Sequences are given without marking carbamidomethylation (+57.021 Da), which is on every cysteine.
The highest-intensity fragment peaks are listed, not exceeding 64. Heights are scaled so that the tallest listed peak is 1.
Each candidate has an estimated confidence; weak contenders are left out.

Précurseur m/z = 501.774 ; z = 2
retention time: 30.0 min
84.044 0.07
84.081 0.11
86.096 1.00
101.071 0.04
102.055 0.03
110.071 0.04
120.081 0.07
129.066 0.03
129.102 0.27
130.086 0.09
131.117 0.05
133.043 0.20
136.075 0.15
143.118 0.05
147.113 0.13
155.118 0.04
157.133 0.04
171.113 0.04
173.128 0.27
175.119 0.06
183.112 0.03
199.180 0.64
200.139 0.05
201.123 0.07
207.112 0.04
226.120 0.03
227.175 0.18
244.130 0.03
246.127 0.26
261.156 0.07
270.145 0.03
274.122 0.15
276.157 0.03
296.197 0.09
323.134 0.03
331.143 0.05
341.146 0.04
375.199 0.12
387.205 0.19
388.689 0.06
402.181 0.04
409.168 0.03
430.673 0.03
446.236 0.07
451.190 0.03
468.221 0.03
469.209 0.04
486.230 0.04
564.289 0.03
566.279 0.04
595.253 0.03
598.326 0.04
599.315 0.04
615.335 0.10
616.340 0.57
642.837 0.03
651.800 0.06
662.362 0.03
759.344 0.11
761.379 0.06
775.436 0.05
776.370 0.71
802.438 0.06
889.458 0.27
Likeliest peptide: ILCIGANNK (high, 99%)
Formula: C42H75N13O13S
Calculated monoisotopic mass: 1001.5328 Da
Intensity explained: 74%
Bonds covered: 7 of 8
Taxon: Pisum sativum
Stretches of unproven order: I4-G5
Marked peaks: 84.081 (imm. K-NH3) | 86.096 (imm. L/I) | 101.071 (GA-CO internal) | 129.066 (GA internal) | 129.102 (y1-H2O) | 130.086 (y1-NH3) | 133.043 (imm. C(cam)) | 143.118 (IG-CO internal) | 147.113 (y1) | 171.113 (IG internal) | 199.180 (a2) | 227.175 (b2) | 244.130 (y2-NH3) | 246.127 (LC-CO internal) | 261.156 (y2) | 274.122 (LC internal) | 331.143 (CIG internal) | 375.199 (y3) | 387.205 (b3) | 388.689 (y7^2) | 402.181 (CIGA internal) | 446.236 (y4) | 486.230 (y5-NH3) | 599.315 (y6-NH3) | 616.340 (y6) | 759.344 (y7-NH3) | 776.370 (y7) | 889.458 (y8)

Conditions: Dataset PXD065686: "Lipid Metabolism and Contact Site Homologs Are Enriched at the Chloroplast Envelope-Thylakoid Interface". Sample species: Lathyrus oleraceus. Digestion enzyme: trypsin. MS/MS acquired on Orbitrap Eclipse.